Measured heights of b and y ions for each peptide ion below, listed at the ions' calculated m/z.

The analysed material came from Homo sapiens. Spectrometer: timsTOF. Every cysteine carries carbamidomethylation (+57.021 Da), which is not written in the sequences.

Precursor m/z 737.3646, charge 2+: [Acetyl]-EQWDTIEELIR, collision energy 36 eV
1302.669,39.3 "y10" / 1174.610,23.9 "y9" / 988.531,55.2 "y8"
944.400,53.2 "b7" / 873.504,29.3 "y7" / 815.357,20.9 "b6"
772.456,20.9 "y6" / 702.273,27.9 "b5" / 659.372,100.0 "y5"
601.225,58.2 "b4" / 530.330,49.8 "y4" / 486.198,24.9 "b3"
401.287,44.8 "y3" / 300.119,67.7 "b2" / 288.203,65.7 "y2"

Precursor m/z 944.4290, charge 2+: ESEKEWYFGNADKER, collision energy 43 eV
1456.602,38.3 "b12" / 1414.639,36.7 "y11" / 1285.596,55.0 "y10"
1099.517,35.0 "y9" / 952.405,35.0 "b7" / 936.453,62.5 "y8"
789.385,43.3 "y7" / 789.341,37.5 "b6" / 732.363,100.0 "y6"
618.321,61.7 "y5" / 603.262,77.5 "b5" / 432.257,90.0 "y3"

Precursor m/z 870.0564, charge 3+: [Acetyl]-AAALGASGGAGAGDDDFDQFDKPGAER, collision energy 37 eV
1177.020,39.4 "y24^2+" / 1120.478,71.2 "y23^2+" / 1091.967,63.6 "y22^2+"
1056.449,57.6 "y21^2+" / 1012.933,54.5 "y20^2+" / 984.422,84.1 "y19^2+"
955.911,53.8 "y18^2+" / 920.393,50.0 "y17^2+" / 897.442,46.2 "b12"
891.882,65.1 "y16^2+" / 856.363,55.3 "y15^2+" / 827.853,71.2 "y14^2+"
826.405,45.5 "b11" / 769.384,19.7 "b10" / 698.347,32.6 "b9"
657.368,28.8 "y6" / 655.312,72.7 "y11^2+" / 641.325,34.8 "b8"
584.304,41.7 "b7" / 529.273,34.8 "y5" / 497.272,100.0 "b6"
426.235,93.2 "b5" / 369.213,42.4 "b4" / 256.129,52.3 "b3"

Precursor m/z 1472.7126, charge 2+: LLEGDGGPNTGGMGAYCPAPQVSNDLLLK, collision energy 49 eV
1454.767,95.4 "y13" / 1294.737,66.7 "y12" / 1256.558,59.8 "b14"
1068.496,40.2 "b12" / 954.453,62.1 "b10" / 715.435,100.0 "y6"
642.309,50.6 "b7"

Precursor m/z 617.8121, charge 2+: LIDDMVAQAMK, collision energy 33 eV
1121.533,10.8 "y10" / 1008.449,100.0 "y9" / 957.471,4.1 "b9"
893.422,10.7 "y8" / 886.434,2.6 "b8" / 778.395,20.2 "y7"
758.375,2.6 "b7" / 687.338,1.3 "b6" / 647.354,30.0 "y6"
588.270,3.3 "b5" / 548.286,45.4 "y5" / 477.249,11.0 "y4"
457.229,12.8 "b4" / 349.190,12.1 "y3" / 342.202,11.2 "b3"
278.153,5.6 "y2" / 227.175,5.1 "b2"

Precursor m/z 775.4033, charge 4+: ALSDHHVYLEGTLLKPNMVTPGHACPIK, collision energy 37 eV
1476.747,26.8 "b27^2+" / 1421.703,14.7 "y13" / 1291.663,15.8 "b24^2+"
1187.615,28.3 "b22^2+" / 1110.578,31.6 "b20^2+" / 1088.584,31.2 "y20^2+"
1079.567,33.1 "y10" / 1060.054,66.6 "b19^2+" / 1036.521,20.2 "b9"
1032.042,33.4 "y19^2+" / 1010.520,24.6 "b18^2+" / 980.498,17.7 "y9"
967.521,15.8 "y18^2+" / 944.999,26.1 "b17^2+" / 923.437,26.8 "b8"
888.487,25.0 "y16^2+" / 887.978,31.6 "b16^2+" / 879.451,77.9 "y8"
839.452,17.3 "b15^2+" / 831.945,25.0 "y15^2+" / 782.398,18.0 "y7"
775.404,49.6 "b14^2+" / 775.403,100.0 "y14^2+" / 760.374,26.1 "b7"
725.376,32.3 "y6" / 718.862,20.6 "b13^2+" / 711.355,43.0 "y13^2+"
662.829,49.6 "y12^2+" / 662.320,36.0 "b12^2+" / 661.305,46.3 "b6"
611.796,40.4 "b11^2+" / 583.285,47.8 "b10^2+" / 518.764,29.8 "b9^2+"
517.280,15.1 "y4" / 490.753,30.9 "y9^2+" / 462.222,50.0 "b8^2+"
440.229,34.9 "y8^2+" / 391.703,33.8 "y7^2+" / 380.690,33.1 "b7^2+"
363.192,19.8 "y6^2+" / 357.250,15.1 "y3"

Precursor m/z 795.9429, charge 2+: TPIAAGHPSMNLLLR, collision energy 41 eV
1416.767,9.9 "b14" / 1392.778,11.6 "y13" / 1279.694,8.1 "y12"
1208.657,22.7 "y11" / 1190.599,7.1 "b12" / 1137.620,14.8 "y10"
1080.598,13.8 "y9" / 1077.515,8.6 "b11" / 963.472,9.1 "b10"
943.539,59.4 "y8" / 846.487,12.8 "y7" / 759.455,7.9 "y6"
745.399,12.8 "b8" / 648.346,100.0 "b7" / 628.414,19.5 "y5"
511.287,24.1 "b6" / 454.266,27.3 "b5" / 401.287,14.5 "y3"
383.229,28.8 "b4" / 312.192,17.5 "b3" / 288.203,24.6 "y2"

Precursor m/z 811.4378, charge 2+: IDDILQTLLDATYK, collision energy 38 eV
1508.784,18.2 "y13" / 1393.757,24.7 "y12" / 1278.730,14.6 "y11"
1211.652,23.5 "b11" / 1165.646,36.4 "y10" / 1140.615,53.9 "b10"
1052.562,95.6 "y9" / 1025.588,21.9 "b9" / 924.504,61.1 "y8"
912.504,50.6 "b8" / 823.456,43.3 "y7" / 799.420,22.3 "b7"
710.372,51.8 "y6" / 698.372,28.7 "b6" / 597.288,66.0 "y5"
570.313,100.0 "b5" / 482.261,17.8 "y4" / 457.229,32.0 "b4"
411.224,86.6 "y3" / 344.145,44.1 "b3" / 310.176,43.3 "y2"
229.118,49.8 "b2"

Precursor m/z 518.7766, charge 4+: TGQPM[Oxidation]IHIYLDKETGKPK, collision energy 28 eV
1291.726,31.7 "y11" / 1178.642,21.7 "y10" / 1015.578,41.7 "y9"
902.494,28.9 "y8" / 893.482,37.8 "y15^2+" / 844.956,44.4 "y14^2+"
787.467,36.1 "y7" / 781.366,34.4 "b7" / 771.885,56.1 "b13^2+"
771.438,25.6 "y13^2+" / 714.896,100.0 "y12^2+" / 659.372,28.3 "y6"
643.316,46.7 "b11^2+" / 589.824,49.4 "y10^2+" / 531.223,57.2 "b5"
530.330,22.8 "y5" / 429.282,45.6 "y4" / 244.166,50.0 "y2"

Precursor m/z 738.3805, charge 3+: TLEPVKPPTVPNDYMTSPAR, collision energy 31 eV
1448.684,9.4 "y13" / 1250.583,11.6 "y11" / 1151.515,7.0 "y10"
1062.619,50.3 "b10" / 1054.462,30.1 "y9" / 1000.001,37.8 "y18^2+"
963.551,18.1 "b9" / 940.419,10.1 "y8" / 935.966,19.5 "b17^2+"
935.480,54.2 "y17^2+" / 892.450,20.7 "b16^2+" / 886.954,33.3 "y16^2+"
837.419,17.6 "y15^2+" / 825.392,14.2 "y7" / 776.406,19.5 "b14^2+"
773.372,28.7 "y14^2+" / 765.451,24.6 "b7" / 724.846,7.0 "y13^2+"
694.875,23.6 "b13^2+" / 668.398,17.6 "b6" / 662.329,19.3 "y6"
637.361,26.0 "b12^2+" / 625.795,6.0 "y11^2+" / 576.261,100.0 "y10^2+"
540.303,6.0 "b5" / 531.813,8.2 "b10^2+" / 531.289,29.2 "y5"
482.279,19.5 "b9^2+" / 431.755,8.9 "b8^2+" / 430.241,30.1 "y4"
344.182,28.2 "b3" / 343.209,6.7 "y3" / 215.139,19.8 "b2"

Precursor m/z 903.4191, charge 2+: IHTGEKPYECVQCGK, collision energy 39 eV
1442.673,18.2 "b12" / 1268.576,23.3 "y10" / 1140.481,31.4 "y9"
1055.516,50.3 "b9" / 666.357,23.9 "b6" / 538.262,64.8 "b5"
364.165,100.0 "y3" / 352.198,50.9 "b3"